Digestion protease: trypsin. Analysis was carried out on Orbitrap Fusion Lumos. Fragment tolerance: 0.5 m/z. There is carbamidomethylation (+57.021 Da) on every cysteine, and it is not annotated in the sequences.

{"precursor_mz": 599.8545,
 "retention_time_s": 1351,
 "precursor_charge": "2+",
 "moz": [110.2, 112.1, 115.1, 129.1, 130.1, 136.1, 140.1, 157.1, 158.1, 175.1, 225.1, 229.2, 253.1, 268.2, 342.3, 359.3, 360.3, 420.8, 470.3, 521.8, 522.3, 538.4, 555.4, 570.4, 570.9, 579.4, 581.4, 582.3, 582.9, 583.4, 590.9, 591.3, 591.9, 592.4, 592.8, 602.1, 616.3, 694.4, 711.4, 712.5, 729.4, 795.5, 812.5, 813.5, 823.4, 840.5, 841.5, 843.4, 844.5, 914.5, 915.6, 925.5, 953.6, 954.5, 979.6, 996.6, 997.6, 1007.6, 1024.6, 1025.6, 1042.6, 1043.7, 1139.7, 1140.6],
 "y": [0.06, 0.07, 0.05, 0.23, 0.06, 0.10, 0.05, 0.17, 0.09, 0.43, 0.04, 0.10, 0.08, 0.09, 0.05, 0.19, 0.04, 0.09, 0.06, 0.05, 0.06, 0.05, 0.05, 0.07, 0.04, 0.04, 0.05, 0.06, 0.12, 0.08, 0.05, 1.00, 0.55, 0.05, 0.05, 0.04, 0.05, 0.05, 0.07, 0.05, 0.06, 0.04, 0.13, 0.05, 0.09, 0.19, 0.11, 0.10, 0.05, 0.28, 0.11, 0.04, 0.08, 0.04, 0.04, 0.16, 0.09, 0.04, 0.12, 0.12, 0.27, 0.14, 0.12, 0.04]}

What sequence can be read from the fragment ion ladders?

The uncharged mass of the precursor at m/z 599.8545 (2+) is 1197.694 Da.

y ladder (C-terminus first), start = water + proton (19.018):
y1 175.1: +156.1 = R
y3 359.3: +184.2 = maybe A + L/I, or P + S; order not shown
y5 616.3: +257.0 = maybe A + W, or C(+57.02) + P, or E + K/Q, or R + T; order not shown
y6 729.4: +113.1 = L/I
y7 843.4: +114.0 = N
y8 914.5: +71.1 = A
y9 1042.6: +128.1 = K/Q
Last y ion to whole peptide (MH+): 156.1 = R

From a start of one proton (1.007), the b ions read from the N-terminal end:
b? 583.4: +582.4 = a gap of unknown composition
b? 840.5: +257.1 = maybe A + W, or C(+57.02) + P, or E + K/Q, or R + T; order not shown
b? 953.6: +113.1 = L/I
b? 1024.6: +71.0 = A
Interval from the last b ion to the full peptide (MH+ less H2O): 156.1 = R

These singly charged ions give only part of the sequence: R(K/Q)ANL(257.1 Da)LAR. L stands for leucine or isoleucine, which have the same mass.

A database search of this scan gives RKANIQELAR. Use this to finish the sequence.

The gap of 257.1 is QE, calculated 257.101.
Calculated mass 1197.694 Da; observed 1197.694 Da.

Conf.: 0.99
Fragment annotation: 129.1 (a1); 157.1 (y1-H2O); 175.1 (y1); 229.2 (y2-NH3); 268.2 (b2-NH3); 342.3 (y3-NH3); 359.3 (y3); 360.3 (y3+i); 420.8 (b7^2); 521.8 (y9^2); 555.4 (a5); 583.4 (b5); 591.3 (precursor-H2O^2); 616.3 (y5); 694.4 (b6-NH3); 729.4 (y6); 812.5 (a7); 823.4 (b7-NH3); 840.5 (b7); 841.5 (b7+i); 843.4 (y7); 844.5 (y7+i); 914.5 (y8); 915.6 (y8+i); 925.5 (a8); 953.6 (b8); 954.5 (b8+i); 996.6 (a9); 1007.6 (b9-NH3); 1024.6 (b9); 1042.6 (y9); 1043.7 (y9+i)